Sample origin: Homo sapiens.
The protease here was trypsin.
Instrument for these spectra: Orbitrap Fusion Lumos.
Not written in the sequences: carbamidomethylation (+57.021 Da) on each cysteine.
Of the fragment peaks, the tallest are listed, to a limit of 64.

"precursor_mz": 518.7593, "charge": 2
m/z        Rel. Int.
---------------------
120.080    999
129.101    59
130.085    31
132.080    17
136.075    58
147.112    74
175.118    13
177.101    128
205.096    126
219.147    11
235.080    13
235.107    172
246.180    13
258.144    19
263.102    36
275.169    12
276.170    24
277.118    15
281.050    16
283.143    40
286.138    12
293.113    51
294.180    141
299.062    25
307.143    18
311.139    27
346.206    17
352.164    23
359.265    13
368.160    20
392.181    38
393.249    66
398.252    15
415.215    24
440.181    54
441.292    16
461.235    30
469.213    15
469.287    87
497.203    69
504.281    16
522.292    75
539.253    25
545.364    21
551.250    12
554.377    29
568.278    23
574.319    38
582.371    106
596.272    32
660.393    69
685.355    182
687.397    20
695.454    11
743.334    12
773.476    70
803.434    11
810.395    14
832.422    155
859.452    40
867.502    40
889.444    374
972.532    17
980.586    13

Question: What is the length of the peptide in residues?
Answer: Its length is 8 residues.

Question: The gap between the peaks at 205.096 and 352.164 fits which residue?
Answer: A gap of 147.068 fits phenylalanine (F), residue mass 147.068.

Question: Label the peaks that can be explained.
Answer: Imm-F = 120.080 | y1-H2O = 129.101 | y1-NH3 = 130.085 | Imm-Y = 136.075 | y1 = 147.112 | a2 = 177.101 | b2 = 205.096 | y2-H2O = 276.170 | int FY-CO = 283.143 | int YE = 293.113 | y2 = 294.180 | int FY = 311.139 | b3 = 352.164 | int GFY = 368.160 | int YEV = 392.181 | y3 = 393.249 | int FYE = 440.181 | int GFYE = 497.203 | y4-H2O = 504.281 | y4 = 522.292 | int FYEV = 539.253 | y5 = 685.355 | b6 = 743.334 | y6 = 832.422 | y7 = 889.444

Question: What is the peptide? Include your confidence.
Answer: FGFYEVFK
Reliability: 0.99
Next best: -
Probably co-isolated: DFIDSVLVK (2+, m/z 518.29): y2 = 246.180 | b2 = 263.102 | y3 = 359.265 | y5 = 545.364 | y6 = 660.393 | y7 = 773.476